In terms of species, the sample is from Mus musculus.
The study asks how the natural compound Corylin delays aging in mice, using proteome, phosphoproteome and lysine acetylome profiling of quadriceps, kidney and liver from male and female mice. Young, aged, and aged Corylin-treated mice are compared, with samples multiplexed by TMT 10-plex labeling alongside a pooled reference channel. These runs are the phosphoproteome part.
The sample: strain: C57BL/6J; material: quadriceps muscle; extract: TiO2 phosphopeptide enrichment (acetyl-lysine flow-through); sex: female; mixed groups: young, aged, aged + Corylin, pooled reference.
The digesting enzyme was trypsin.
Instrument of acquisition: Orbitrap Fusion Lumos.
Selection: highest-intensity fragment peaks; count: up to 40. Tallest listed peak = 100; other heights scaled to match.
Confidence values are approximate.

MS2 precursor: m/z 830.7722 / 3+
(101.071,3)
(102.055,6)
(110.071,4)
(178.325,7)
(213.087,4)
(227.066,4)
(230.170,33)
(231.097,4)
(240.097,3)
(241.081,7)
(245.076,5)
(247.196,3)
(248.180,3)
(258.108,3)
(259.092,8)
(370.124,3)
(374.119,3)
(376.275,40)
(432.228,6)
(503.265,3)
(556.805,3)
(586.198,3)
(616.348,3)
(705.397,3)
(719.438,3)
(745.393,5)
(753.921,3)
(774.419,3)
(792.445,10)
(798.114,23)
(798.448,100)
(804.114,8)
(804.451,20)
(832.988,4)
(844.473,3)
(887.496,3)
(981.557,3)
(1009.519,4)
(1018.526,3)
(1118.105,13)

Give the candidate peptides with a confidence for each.
(tmt)-SDALEFQQK(tmt)LS(ph)AEEK(tmt)
Certainty: secure, 99%

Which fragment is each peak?
immonium Q: 101.071
immonium E: 102.055
intact tag: 230.170
y1: 376.275
b2: 432.228
b3: 503.265
b4: 616.348
y4: 705.397
b5: 745.393
y5-H3PO4: 774.419
precursor-H3PO4^3: 798.114
b11-H3PO4^2: 844.473
y6-H3PO4: 887.496

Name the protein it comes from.
FYVE and coiled-coil domain-containing protein 1 (Fyco1, Q8VDC1), residues 1114 to 1128.

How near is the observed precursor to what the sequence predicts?
The theoretical m/z is 830.7747, which gives an error of -3.0 ppm.

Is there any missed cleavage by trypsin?
The missed-cleavage count is 1, with no cut after K9.